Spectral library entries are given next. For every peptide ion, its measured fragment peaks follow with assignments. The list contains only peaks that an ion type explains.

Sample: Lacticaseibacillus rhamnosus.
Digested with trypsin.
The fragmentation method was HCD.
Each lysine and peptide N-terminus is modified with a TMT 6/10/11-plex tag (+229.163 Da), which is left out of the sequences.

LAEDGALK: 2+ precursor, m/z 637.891
(230.17,1.00) "whole tag"
(617.42,0.49) "y4"
(932.52,0.45) "y7"
(658.36,0.40) "b4"
(343.25,0.36) "b1"
(376.28,0.34) "y1"
(315.26,0.21) "a1"
(786.42,0.21) "b6"
(414.29,0.20) "b2"
(732.45,0.16) "y5"
(489.36,0.15) "y2"
(899.51,0.14) "b7"
(861.49,0.14) "y6"
(543.33,0.13) "b3"
(628.88,0.10) "p-H2O++"
Estimated confidence: 0.99

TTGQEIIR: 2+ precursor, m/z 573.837
(746.39,1.00) "b5"
(175.12,0.98) "y1"
(859.47,0.56) "b6"
(230.17,0.52) "whole tag"
(564.83,0.32) "p-H2O++"
(617.35,0.28) "b4"
(816.46,0.25) "y7"
(271.18,0.22) "y2-NH3"
(401.29,0.22) "y3"
(331.22,0.19) "b1"
(715.41,0.14) "y6"
(432.27,0.12) "b2"
(158.09,0.11) "y1-NH3"
(831.48,0.08) "a6"
(303.22,0.08) "a1"
(718.39,0.07) "a5"
(288.20,0.06) "y2"
(489.29,0.05) "b3"
(112.09,0.05) "immonium R-NH3"
(384.26,0.04) "y3-NH3"
(258.11,0.04) "QE internal"
(157.11,0.04) "y1-H2O"
(416.18,0.04) "TGQE internal"
(227.18,0.03) "II internal"
(589.35,0.03) "a4"
Estimated confidence: 0.99

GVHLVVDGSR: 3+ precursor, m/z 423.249
(523.32,1.00) "b3"
(262.16,0.93) "b3++"
(386.26,0.67) "b2"
(110.07,0.61) "immonium H"
(533.27,0.61) "y5"
(319.17,0.59) "y3"
(632.34,0.48) "y6"
(318.71,0.40) "b4++"
(434.20,0.24) "y4"
(358.27,0.16) "a2"
(175.12,0.16) "y1"
(495.33,0.14) "a3"
(230.17,0.13) "whole tag"
(368.24,0.09) "b5++"
(745.42,0.07) "y7"
(636.40,0.07) "b4"
(213.16,0.06) "LV internal"
Estimated confidence: 0.99

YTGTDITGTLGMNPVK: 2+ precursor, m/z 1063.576
(572.40,1.00) "y3"
(767.38,0.89) "b5"
(376.28,0.82) "y1"
(230.17,0.74) "whole tag"
(393.23,0.41) "b1"
(686.44,0.37) "y4"
(874.50,0.28) "y6"
(1554.76,0.26) "b13"
(880.46,0.24) "b6"
(1054.58,0.22) "p-H2O++"
(494.28,0.20) "b2"
(1359.79,0.20) "y11"
(981.51,0.20) "b7"
(1145.66,0.19) "y9"
(1246.70,0.18) "y10"
(1139.58,0.17) "b9"
(1441.73,0.16) "b12 isotope"
(365.24,0.15) "a1"
(1440.74,0.15) "b12"
(1252.66,0.13) "b10"
(987.59,0.11) "y7"
(1038.53,0.11) "b8"
(1309.69,0.11) "b11"
(1733.92,0.09) "y15"
(817.48,0.09) "y5"
(1088.63,0.09) "y8"
(551.30,0.08) "b3"
(1632.88,0.07) "y14"
Estimated confidence: 0.90